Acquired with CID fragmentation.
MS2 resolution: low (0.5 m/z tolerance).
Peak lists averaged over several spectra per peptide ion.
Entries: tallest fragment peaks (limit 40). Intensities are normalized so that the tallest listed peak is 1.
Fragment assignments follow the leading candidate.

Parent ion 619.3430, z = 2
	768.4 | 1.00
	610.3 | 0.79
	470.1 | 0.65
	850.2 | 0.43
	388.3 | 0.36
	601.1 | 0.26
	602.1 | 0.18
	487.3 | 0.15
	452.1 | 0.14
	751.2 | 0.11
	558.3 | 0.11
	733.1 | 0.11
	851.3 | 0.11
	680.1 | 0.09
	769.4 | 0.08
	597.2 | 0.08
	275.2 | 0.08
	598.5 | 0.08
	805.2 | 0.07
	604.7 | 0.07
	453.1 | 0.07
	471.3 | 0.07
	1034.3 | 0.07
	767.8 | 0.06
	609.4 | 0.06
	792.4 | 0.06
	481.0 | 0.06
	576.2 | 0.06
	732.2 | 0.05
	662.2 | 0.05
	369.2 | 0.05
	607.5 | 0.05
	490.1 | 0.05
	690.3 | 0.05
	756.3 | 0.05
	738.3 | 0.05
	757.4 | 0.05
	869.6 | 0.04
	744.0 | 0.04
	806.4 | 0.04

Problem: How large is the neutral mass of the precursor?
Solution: 1236.671 Da; that is (m/z − 1.00728) times 2.

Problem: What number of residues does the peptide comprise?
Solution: Peptide length = 12 residues.

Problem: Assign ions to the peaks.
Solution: y3 = 275.2 | b3 = 369.2 | y4 = 388.3 | b4-H2O = 452.1 | b4 = 470.1 | b4 M+1 = 471.3 | y5 = 487.3 | y6 = 558.3 | parent-H2O^2+ = 610.3 | b6-H2O = 662.2 | b6 = 680.1 | b7-H2O = 733.1 | b7 = 751.2 | y8 = 768.4 | y8 M+1 = 769.4 | b8 = 850.2 | b8 M+1 = 851.3 | y9 = 869.6 | b10 = 1034.3

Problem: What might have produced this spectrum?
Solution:
1. Q(-17.03)EQTPLAVIAGK, almost certain, 99%

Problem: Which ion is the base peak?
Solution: For m/z 768.4, the assignment is y8: the last 8 residues (PLAVIAGK), charge 1+.

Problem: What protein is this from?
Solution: Aconitate hydratase A (acnA, P25516), residues 759 to 770.